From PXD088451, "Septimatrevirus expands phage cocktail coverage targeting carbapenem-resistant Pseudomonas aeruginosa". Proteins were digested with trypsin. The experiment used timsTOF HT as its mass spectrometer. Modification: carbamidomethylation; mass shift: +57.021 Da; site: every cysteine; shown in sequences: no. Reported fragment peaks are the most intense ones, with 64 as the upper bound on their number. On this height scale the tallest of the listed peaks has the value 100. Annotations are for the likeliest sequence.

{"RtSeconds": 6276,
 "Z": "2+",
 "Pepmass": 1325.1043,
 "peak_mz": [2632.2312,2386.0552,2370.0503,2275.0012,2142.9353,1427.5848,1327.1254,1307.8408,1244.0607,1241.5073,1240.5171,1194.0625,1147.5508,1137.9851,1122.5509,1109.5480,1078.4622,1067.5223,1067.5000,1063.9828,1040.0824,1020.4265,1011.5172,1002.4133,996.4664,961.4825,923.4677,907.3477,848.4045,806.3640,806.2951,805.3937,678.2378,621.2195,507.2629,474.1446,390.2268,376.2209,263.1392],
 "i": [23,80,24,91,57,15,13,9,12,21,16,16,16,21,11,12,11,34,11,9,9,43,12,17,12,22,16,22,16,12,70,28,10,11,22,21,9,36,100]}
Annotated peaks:
y2	263.14
y3	376.22
b4	474.14
y4	507.26
b5	621.22
b6	678.24
b7	806.30
b8	907.35
y8	923.47
b9-H2O	1002.41
b9	1020.43
y10	1067.52
b11	1240.52
b20	2142.94
b22-NH3	2370.05
Top candidate: NDEDFGQTLGYWGVGSGPYVMLPF - 99%
Mods: none
Elemental formula: C123H169N27O37S
Calculated monoisotopic mass: 2648.1893 Da
Observed mass: 2648.194 Da